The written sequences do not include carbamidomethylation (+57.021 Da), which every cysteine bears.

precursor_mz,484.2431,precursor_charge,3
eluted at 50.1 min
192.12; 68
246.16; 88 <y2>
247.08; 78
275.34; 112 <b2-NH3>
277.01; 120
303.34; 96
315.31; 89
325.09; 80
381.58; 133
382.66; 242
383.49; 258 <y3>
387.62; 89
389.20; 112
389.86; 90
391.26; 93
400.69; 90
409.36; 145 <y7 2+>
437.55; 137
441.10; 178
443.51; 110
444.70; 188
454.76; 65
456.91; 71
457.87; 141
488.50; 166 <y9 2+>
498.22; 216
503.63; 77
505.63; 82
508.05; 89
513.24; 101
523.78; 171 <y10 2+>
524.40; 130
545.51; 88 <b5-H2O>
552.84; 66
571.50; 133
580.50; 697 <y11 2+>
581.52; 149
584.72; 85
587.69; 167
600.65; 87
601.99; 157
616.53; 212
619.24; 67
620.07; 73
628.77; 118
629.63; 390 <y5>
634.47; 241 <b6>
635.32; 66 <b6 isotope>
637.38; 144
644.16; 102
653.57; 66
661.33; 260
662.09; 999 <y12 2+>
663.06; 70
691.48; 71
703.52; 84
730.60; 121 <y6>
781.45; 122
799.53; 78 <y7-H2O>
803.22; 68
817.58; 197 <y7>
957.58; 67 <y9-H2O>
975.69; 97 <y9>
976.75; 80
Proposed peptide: KYLASASTMDHAR
Conf.: 0.99
Share of listed intensity explained: 43%
Cleavages seen: 9 of 12
From protein: Myelin basic protein (MBP, P02687)
Taxon: Bos taurus
Cleavage: one end was not made by the enzyme
Order not fixed by the main ion series: S5-A6, M9-D10, A12-R13

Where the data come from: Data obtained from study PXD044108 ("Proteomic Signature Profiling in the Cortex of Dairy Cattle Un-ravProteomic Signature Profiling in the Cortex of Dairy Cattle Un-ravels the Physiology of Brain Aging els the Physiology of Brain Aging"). Species of origin: Bos taurus. Recorded for this sample: material: brain cortex; health: healthy; treatment: aged (16-24 years). For digestion, trypsin was used. Fragment spectra were generated by CID and measured on LTQ Orbitrap. MS2 resolution: low (0.5 m/z tolerance).